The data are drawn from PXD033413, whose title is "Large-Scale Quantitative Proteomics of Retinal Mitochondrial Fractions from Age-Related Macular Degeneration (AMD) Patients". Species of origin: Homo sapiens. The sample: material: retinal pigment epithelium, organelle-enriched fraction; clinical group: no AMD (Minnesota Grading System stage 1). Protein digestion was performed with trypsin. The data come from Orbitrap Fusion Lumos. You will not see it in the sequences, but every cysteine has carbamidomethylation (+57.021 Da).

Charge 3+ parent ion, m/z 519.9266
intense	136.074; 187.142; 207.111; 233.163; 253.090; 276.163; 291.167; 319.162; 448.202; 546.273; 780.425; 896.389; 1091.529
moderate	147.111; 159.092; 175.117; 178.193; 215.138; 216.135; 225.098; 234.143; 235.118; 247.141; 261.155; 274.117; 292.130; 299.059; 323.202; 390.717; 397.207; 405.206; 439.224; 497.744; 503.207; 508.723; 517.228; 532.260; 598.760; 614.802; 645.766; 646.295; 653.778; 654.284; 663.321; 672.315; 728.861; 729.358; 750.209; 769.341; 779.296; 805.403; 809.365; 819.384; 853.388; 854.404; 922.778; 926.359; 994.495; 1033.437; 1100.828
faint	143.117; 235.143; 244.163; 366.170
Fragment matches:
147.11 y1
234.14 y2
397.21 y3
769.34 y6
994.50 y8
497.74 y8^2
1091.53 y9
546.27 y9^2
614.80 y10^2
672.32 y11^2
728.86 y12^2
215.14 b2
216.14 y2-H2O
663.32 y11-H2O^2
187.14 a2
136.07 imm(Y)
159.09 imm(W)
Match: TLDHPPKDWAYSK [very high, 99%]
Modifications: none
Monoisotopic mass: 1556.7623 Da
Precursor mass error: -2.8 ppm
Explained intensity: 33%
Bond coverage: 9 of 12
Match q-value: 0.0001